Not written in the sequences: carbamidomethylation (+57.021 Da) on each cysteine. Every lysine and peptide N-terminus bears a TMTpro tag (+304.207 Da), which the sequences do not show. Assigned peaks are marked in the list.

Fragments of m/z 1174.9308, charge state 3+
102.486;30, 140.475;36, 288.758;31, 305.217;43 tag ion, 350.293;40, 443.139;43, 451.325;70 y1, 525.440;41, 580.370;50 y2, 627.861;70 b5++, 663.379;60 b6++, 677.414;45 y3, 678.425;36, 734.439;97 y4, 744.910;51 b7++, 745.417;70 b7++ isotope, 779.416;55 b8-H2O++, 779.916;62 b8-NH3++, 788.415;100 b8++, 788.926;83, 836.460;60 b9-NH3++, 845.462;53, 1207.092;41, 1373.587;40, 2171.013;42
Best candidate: KCVEEAYSLLNEYGDDMYGPEK 90%
Calculated mass: 3521.7516 Da; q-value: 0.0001; Protein: THUMP domain-containing protein 1 (Thumpd1, Q99J36); Taxon: Mus musculus; Measured neutral mass: 3521.771 Da

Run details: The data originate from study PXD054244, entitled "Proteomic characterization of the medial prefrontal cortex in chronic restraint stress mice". The sample was sourced from Mus musculus. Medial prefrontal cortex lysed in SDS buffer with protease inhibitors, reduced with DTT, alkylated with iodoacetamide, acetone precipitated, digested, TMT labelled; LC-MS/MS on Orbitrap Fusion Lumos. The proteins had been digested by trypsin. Run on Orbitrap Fusion Lumos.